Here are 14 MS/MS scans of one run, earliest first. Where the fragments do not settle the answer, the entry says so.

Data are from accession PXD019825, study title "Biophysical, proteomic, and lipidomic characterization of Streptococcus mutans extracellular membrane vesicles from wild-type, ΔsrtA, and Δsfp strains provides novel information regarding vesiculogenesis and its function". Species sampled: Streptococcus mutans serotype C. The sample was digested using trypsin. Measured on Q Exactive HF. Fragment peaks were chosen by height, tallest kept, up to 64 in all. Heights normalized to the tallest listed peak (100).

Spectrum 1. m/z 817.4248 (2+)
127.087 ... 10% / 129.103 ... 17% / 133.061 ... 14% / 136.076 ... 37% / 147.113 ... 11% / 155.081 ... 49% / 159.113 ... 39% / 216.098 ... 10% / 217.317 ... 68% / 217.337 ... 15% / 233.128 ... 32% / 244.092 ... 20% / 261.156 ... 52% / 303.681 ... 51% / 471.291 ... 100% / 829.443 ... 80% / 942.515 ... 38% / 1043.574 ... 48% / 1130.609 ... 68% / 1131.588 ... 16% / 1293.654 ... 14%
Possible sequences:
1) SVGPYSTITQQ[Deamidated]PLGGK: 0.55
2) SVGPYSTITQ[Deamidated]QPLGGK: 0.45
The site of the modification is ambiguous.
Precursor neutral mass: 1632.835 Da
What each peak is for the first candidate: 127.087 int GP-CO, 129.103 y1-H2O, 136.076 imm(Y), 147.113 y1, 155.081 int GP, 159.113 a2, 261.156 y3, 471.291 y5, 829.443 y8, 1043.574 y10, 1130.609 y11

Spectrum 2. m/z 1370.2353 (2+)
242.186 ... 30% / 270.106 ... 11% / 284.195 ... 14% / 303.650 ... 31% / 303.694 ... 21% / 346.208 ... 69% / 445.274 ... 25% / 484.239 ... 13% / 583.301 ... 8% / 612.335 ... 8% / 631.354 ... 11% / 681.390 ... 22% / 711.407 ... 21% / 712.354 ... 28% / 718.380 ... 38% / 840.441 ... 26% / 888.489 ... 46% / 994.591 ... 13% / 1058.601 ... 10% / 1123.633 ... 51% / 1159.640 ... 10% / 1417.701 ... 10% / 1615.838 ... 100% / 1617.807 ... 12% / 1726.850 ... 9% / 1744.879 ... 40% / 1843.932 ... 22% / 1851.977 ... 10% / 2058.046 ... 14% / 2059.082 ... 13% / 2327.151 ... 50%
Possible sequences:
1) GLIKPGDTIVEPTSGNTGIGLSWVGAAK picked at isotope +1: 0.90
Molecular formula: C122H200N32O39
Theoretical neutral mass: 2737.4650 Da
Precursor neutral mass: 2738.456 Da (M+1 peak)
Residues the ladder does not order: G1-I3, P5-D7, T8-I9, P12-N16, G18-I19, G20-L21, G25-K28
What each peak is: 242.186 int IK, 270.106 int PGD, 284.195 b3, 346.208 y4, 445.274 y5, 484.239 int PGDTI, 583.301 int PGDTIV, 631.354 y6, 681.390 b7, 718.380 y7, 888.489 y9, 994.591 b10, 1058.601 y11, 1123.633 b11, 1159.640 y12, 1615.838 y17, 1726.850 y18-H2O, 1744.879 y18, 1843.932 y19, 2058.046 y21, 2327.151 y24

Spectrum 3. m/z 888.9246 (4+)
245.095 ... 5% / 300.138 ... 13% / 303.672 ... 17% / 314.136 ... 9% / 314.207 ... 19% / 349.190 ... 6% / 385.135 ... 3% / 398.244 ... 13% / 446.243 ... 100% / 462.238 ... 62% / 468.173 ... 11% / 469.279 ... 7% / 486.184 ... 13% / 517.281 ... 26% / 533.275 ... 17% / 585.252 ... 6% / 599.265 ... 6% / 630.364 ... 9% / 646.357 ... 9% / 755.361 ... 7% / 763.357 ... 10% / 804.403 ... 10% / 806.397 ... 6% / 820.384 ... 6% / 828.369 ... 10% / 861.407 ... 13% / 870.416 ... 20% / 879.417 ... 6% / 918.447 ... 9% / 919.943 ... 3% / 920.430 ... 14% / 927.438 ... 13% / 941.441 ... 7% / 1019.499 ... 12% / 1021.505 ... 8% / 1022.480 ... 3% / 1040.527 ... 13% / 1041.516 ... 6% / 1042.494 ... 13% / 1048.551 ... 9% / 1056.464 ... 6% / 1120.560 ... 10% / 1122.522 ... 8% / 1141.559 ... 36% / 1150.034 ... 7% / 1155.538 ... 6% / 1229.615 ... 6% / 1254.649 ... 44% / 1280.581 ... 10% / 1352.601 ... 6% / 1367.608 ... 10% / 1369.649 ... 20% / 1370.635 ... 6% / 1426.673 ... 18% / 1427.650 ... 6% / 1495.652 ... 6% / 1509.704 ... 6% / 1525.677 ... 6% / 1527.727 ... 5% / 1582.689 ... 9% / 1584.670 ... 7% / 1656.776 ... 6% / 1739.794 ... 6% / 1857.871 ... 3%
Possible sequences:
1) GQVGGEINVEMDAAPGVDLSRILN[Deamidated]EM[Oxidation]RDQYEK picked at isotope +2: 0.15
2) GQVGGEINVEMDAAPGVDLSRILNEM[Oxidation]RDQYEK picked at isotope +3: 0.10
3) GQVGGEIN[Deamidated]VEMDAAPGVDLSRILNEM[Oxidation]RDQYEK picked at isotope +2: 0.05
Either deamidation, or the instrument picked a heavier isotope.
Precursor neutral mass: 3551.669 Da (M+2 peak)
What each peak is for the first candidate: 755.361 b8, 806.397 y12²⁺, 820.384 y6-H2O, 1122.522 y30³⁺, 1426.673 b27-NH3²⁺, 1525.677 b16, 1739.794 b18

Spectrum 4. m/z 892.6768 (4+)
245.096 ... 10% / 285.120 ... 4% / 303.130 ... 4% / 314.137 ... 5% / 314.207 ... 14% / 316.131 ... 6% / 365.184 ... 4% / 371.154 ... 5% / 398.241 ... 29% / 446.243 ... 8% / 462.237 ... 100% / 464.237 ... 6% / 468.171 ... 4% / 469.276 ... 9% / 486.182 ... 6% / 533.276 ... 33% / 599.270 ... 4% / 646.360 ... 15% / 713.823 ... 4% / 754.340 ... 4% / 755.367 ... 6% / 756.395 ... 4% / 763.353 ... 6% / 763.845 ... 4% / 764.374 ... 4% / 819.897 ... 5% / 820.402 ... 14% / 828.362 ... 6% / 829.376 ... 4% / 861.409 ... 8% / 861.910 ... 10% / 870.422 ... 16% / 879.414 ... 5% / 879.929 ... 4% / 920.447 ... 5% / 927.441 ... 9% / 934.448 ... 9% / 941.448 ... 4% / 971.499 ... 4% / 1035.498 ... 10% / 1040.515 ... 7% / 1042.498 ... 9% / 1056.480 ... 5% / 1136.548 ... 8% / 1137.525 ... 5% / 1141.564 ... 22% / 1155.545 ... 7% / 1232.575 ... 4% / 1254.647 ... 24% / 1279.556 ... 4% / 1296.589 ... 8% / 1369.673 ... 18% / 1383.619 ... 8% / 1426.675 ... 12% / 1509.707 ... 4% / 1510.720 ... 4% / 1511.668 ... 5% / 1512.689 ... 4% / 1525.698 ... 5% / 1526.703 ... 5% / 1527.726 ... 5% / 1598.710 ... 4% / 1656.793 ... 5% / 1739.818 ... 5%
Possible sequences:
1) TIVFNTNHDVLDGTETVISGASC[Carbamidomethyl]TTNC[Propionamide]LAPM[Oxidation]AK: 0.90
Molecular formula: C149H243N41O54S3
Theoretical neutral mass: 3566.6691 Da
Precursor neutral mass: 3566.678 Da
Residues the ladder does not order: T1-V3, F4-H8, G13-T14, V17-I18, G20-A21, M31-K33
What each peak is: 245.096 int PM[Oxidation], 303.130 int SGAS, 314.207 b3, 316.131 int APM[Oxidation], 365.184 y3, 398.241 y4-CH4SO, 462.237 y4, 464.237 b8²⁺, 469.276 y5-CH4SO, 533.276 y5, 646.360 y6, 755.367 b14-H2O²⁺, 764.374 b14²⁺, 819.897 b15-H2O²⁺, 820.402 y7, 870.422 b16-H2O²⁺, 879.414 b16²⁺, 920.447 b17-NH3²⁺, 934.448 y8, 971.499 y9-CH4SO, 1035.498 y9, 1042.498 b9, 1136.548 y10, 1141.564 b10, 1232.575 y11-CH4SO, 1254.647 b11, 1279.556 y11-NH3, 1296.589 y11, 1369.673 b12, 1383.619 y12, 1510.720 b14-NH3, 1511.668 y14, 1527.726 b14, 1598.710 y15, 1656.793 b15, 1739.818 b16-H2O

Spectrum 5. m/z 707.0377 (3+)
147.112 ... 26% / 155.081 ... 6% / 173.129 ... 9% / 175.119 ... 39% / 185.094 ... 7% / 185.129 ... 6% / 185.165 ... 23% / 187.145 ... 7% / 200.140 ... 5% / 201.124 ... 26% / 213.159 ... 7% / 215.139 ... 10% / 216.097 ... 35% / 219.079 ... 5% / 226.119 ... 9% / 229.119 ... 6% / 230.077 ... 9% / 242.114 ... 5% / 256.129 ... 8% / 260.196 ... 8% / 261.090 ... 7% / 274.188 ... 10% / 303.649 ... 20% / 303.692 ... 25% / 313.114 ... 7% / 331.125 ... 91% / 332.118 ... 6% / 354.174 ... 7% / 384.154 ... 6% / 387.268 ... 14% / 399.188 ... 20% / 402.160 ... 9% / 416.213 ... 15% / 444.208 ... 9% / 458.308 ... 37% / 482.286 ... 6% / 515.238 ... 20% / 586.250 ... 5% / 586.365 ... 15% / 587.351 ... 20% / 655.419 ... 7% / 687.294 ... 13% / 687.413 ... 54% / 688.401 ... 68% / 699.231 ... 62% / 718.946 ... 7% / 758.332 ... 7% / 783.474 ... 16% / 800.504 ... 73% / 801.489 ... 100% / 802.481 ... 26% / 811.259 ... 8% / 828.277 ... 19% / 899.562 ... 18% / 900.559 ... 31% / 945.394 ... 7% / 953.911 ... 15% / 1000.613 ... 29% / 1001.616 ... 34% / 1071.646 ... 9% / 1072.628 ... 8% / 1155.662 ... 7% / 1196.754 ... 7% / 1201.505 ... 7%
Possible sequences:
1) TNDIAGDGTTTATVLTQAIVR picked at isotope +1: 0.90
Molecular formula: C88H152N26O34
Theoretical neutral mass: 2117.0964 Da
Precursor neutral mass: 2118.091 Da (M+1 peak)
Residues the ladder does not order: T1-N2, A5-D7, G8-T11
What each peak is: 173.129 int TV-CO, 175.119 y1, 185.129 int IA, 185.165 int VL-CO, 187.145 int LT-CO, 201.124 int TV, 213.159 int VL, 215.139 int LT, 216.097 b2, 229.119 int DI, 230.077 int ND, 274.188 y2, 313.114 b3-H2O, 331.125 b3, 387.268 y3, 416.213 a4, 444.208 b4, 458.308 y4, 586.365 y5, 687.294 b7, 687.413 y6, 783.474 y7-NH3, 800.504 y7, 899.562 y8, 900.559 y8+i, 1000.613 y9, 1001.616 y9+i, 1071.646 y10, 1155.662 y11-NH3

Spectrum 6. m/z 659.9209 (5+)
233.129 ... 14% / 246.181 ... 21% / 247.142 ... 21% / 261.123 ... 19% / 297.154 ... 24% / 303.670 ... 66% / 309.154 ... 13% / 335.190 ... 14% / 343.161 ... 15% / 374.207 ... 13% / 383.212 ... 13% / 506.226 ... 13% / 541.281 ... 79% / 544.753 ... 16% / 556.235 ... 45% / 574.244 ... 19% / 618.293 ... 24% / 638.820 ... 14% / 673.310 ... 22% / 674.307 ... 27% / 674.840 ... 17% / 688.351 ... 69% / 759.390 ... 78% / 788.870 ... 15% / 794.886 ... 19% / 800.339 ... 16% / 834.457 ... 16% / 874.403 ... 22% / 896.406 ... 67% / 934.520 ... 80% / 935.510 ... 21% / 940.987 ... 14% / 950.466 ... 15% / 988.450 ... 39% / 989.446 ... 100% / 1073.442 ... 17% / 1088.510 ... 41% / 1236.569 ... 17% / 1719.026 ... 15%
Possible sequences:
1) ESKNDPELGKYWASLGDGIFVN[Deamidated]DAFGTAHR: 0.85
Molecular formula: C147H215N39O48
Theoretical neutral mass: 3294.5582 Da
Precursor neutral mass: 3294.568 Da
Residues the ladder does not order: E1-D5, P6-E7, L8-G18, G26-T27, A28-R30
What each peak is: 247.142 int FV, 343.161 int LGDG, 383.212 y3, 541.281 y5, 544.753 y10²⁺, 556.235 b5-H2O, 574.244 b5, 618.293 y11²⁺, 674.840 y12²⁺, 688.351 y6, 759.390 y7, 800.339 b7, 874.403 y8, 896.406 b8-NH3, 989.446 y9, 1088.510 y10

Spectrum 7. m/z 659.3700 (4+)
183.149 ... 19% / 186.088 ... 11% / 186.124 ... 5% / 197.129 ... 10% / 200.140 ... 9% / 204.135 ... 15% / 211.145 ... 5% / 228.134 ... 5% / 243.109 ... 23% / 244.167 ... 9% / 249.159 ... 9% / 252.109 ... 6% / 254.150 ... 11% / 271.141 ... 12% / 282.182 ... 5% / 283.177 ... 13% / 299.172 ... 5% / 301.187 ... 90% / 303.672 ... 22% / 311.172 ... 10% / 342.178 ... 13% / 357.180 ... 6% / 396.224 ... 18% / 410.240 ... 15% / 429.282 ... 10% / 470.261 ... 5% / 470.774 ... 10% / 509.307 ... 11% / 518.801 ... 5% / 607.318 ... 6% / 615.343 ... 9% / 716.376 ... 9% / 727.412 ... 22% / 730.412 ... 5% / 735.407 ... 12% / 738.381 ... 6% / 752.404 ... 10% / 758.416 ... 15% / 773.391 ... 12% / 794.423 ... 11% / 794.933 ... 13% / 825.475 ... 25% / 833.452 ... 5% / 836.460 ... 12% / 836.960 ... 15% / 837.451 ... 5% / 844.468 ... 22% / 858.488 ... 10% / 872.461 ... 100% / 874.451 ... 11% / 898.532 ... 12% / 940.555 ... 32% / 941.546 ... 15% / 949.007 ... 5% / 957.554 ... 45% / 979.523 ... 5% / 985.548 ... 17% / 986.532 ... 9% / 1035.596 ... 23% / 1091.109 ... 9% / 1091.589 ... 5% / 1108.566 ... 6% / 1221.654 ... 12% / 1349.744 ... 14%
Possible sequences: none found
Precursor neutral mass: 2633.451 Da

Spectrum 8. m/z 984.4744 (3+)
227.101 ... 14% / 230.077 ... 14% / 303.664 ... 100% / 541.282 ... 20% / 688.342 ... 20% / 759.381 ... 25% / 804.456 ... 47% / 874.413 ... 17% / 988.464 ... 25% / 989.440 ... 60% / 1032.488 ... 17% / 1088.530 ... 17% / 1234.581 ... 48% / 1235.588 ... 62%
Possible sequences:
1) NDPELGKYWASLGDGIFVNDAFGTAHR picked at isotope +1: 0.50
2) NDPELGKYWASLGDGIFVN[Deamidated]DAFGTAHR: 0.35
Either deamidation, or the instrument picked a heavier isotope.
Precursor neutral mass: 2950.401 Da (M+1 peak)
What each peak is for the first candidate: 230.077 b2, 541.282 y5, 688.342 y6, 759.381 y7, 874.413 y8, 988.464 y9, 1234.581 y11, 1235.588 y11+i

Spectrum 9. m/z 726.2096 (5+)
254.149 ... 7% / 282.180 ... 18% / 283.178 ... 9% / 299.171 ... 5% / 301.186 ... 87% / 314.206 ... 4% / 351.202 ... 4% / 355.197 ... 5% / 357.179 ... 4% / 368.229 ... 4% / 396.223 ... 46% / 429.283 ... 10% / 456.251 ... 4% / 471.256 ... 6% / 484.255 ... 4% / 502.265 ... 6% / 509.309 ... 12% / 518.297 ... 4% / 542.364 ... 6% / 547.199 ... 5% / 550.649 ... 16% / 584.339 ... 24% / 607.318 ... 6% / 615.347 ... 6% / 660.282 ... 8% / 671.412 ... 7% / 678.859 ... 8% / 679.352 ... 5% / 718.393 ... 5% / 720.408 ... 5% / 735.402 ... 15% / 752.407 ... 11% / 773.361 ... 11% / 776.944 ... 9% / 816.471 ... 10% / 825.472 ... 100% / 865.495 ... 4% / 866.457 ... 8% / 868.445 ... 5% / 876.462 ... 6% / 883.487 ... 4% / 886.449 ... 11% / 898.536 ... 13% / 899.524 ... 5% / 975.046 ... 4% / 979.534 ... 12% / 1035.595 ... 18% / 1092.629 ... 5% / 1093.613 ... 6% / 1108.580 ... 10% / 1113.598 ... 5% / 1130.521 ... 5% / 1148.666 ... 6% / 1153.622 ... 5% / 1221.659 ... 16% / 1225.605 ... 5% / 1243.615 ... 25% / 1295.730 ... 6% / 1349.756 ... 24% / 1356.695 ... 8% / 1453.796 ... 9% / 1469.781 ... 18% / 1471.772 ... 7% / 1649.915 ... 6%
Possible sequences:
1) IISGSEADIKVGN[Deamidated]ALPLANIPVGTFIHNIELKPGK: 0.95
Molecular formula: C165H272N42O49
Theoretical neutral mass: 3626.0083 Da
Precursor neutral mass: 3626.012 Da
Residues the ladder does not order: I1-S3, G4-D8, K10-V11, G12-A14, P16-I20, G23-T24, N28-I29, P33-K35
What each peak is: 254.149 int PVG, 282.180 int ALP, 299.171 int LAN, 301.186 y3, 314.206 b3, 355.197 int PVGT, 357.179 int NIE, 396.223 int PLAN, 429.283 y4, 502.265 int PVGTF, 509.309 int PLANI, 518.297 y9²⁺, 542.364 y5, 550.649 y15³⁺, 615.347 int PVGTFI, 671.412 y6, 678.859 b14²⁺, 718.393 y13-H2O²⁺, 735.402 b15²⁺, 773.361 b8, 776.944 y14²⁺, 816.471 y15-H2O²⁺, 825.472 y15²⁺, 868.445 b9-H2O, 886.449 b9, 898.536 y8, 1035.595 y9, 1113.598 b11, 1148.666 y10, 1153.622 b12-NH3, 1295.730 y11, 1356.695 b14, 1453.796 y13, 1469.781 b15, 1649.915 y15

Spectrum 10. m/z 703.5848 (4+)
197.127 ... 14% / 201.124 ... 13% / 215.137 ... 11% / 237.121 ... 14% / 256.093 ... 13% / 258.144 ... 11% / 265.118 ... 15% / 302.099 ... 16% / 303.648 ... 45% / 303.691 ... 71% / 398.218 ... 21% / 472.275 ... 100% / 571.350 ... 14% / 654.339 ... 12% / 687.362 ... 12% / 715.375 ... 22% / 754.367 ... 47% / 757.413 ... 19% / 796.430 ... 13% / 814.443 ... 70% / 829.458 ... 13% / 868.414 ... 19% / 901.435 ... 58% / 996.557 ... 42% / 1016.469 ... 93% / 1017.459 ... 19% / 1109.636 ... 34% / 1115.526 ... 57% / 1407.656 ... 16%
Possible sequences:
1) N[Deamidated]GETYIFHLIDTPGHVDFTYEVSR: 0.90
Molecular formula: C128H183N31O41
Theoretical neutral mass: 2810.3188 Da
Precursor neutral mass: 2810.310 Da
Residues the ladder does not order: N1-E3, T4-L9, I10-H15, T19-R24
What each peak is: 237.121 y4-NH3²⁺, 302.099 b3, 398.218 int IFH, 754.367 y6, 868.414 y15²⁺, 901.435 y7, 1016.469 y8, 1115.526 y9

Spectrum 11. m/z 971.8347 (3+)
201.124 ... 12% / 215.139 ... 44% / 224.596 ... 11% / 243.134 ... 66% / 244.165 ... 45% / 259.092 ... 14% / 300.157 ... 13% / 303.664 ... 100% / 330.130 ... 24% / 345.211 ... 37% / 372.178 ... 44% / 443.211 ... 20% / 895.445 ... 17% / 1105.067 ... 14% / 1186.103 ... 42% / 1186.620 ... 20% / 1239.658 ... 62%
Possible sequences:
1) IEEAVYQLLEALGEDPNREGLLDTPK picked at isotope +1: 0.90
Molecular formula: C128H206N32O45
Theoretical neutral mass: 2911.4815 Da
Precursor neutral mass: 2912.482 Da (M+1 peak)
Residues the ladder does not order: I1-E2, Y6-D15, P16-D23, P25-K26
What each peak is: 215.139 a2, 243.134 b2, 244.165 y2, 259.092 int EE, 330.130 int EEA, 345.211 y3, 372.178 b3, 443.211 b4, 1186.103 y21²⁺, 1239.658 y11

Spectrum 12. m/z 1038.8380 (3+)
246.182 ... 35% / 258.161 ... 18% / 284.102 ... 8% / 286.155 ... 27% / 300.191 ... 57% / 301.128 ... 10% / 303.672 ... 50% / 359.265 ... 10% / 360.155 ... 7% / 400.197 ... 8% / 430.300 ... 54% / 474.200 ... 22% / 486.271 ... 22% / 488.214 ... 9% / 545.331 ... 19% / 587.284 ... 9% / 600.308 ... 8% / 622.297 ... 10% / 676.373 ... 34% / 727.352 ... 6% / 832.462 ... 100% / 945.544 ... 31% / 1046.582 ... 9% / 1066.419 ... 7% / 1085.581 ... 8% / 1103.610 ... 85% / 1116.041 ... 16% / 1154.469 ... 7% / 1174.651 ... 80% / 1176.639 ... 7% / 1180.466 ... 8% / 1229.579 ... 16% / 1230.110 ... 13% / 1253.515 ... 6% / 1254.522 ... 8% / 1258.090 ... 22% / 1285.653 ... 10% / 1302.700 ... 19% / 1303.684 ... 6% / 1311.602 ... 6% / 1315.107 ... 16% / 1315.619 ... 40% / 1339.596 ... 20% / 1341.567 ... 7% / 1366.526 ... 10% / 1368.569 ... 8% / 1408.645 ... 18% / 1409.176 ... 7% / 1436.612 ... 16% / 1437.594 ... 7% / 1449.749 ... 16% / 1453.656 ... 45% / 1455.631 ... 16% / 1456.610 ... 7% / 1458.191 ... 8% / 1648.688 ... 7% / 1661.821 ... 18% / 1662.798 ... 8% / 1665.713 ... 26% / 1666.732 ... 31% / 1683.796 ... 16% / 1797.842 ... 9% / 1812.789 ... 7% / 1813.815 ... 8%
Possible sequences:
1) TVVWNGPMGVFENPDFQAGTIGVMDAIVK with a sodium ion in place of a proton (+21.982 Da); the site is not settled: 0.90
Precursor neutral mass: 3113.492 Da
What each peak is: 246.182 y2, 258.161 int VW-CO, 286.155 int VW, 300.191 b3, 301.128 int WN, 359.265 y3, 360.155 int PDF, 400.197 int VWN, 430.300 y4, 486.271 b4, 488.214 int PDFQ, 545.331 y5, 600.308 b5, 676.373 y6, 832.462 y8, 945.544 y9, 1046.582 y10, 1085.581 y11-H2O, 1103.610 y11, 1174.651 y12, 1229.579 y23²⁺, 1258.090 y24²⁺, 1302.700 y13, 1315.107 y25²⁺, 1315.619 y25²⁺+i, 1339.596 b12, 1436.612 b13-NH3, 1449.749 y14, 1453.656 b13, 1648.688 b15-NH3, 1665.713 b15, 1812.789 b16

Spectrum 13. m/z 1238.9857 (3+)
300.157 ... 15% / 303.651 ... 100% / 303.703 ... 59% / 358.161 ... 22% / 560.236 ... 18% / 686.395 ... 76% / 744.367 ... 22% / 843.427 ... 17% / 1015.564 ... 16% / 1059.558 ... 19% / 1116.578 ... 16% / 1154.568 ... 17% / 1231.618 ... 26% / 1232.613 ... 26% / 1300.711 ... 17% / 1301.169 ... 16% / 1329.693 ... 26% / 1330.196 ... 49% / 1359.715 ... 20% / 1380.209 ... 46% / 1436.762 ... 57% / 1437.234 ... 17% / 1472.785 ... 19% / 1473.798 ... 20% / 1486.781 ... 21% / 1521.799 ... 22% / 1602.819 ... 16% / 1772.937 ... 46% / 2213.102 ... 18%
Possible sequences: none found
Precursor neutral mass: 3713.935 Da

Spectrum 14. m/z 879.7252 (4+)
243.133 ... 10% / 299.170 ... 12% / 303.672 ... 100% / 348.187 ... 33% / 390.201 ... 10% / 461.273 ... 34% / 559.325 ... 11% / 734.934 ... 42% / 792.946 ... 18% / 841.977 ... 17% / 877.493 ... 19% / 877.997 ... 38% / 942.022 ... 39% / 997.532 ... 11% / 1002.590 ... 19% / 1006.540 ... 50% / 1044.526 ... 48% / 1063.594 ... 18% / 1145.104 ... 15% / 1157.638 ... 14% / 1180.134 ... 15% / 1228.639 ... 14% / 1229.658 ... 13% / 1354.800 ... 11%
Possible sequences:
1) AVAGFLLENEIAYIQ[Deamidated]EAVDNPVRPFIAILGGSK: 0.40
Precursor neutral mass: 3514.872 Da
What each peak is: 243.133 int LE, 299.170 b4, 348.187 y4, 461.273 y5, 559.325 b6, 734.934 y14²⁺, 841.977 y16²⁺, 877.493 y17²⁺, 877.997 y17²⁺+i, 942.022 y18²⁺, 997.532 y19-H2O²⁺, 1002.590 y10, 1006.540 y19²⁺, 1044.526 b10, 1157.638 b11, 1180.134 y22²⁺, 1228.639 b12, 1354.800 y13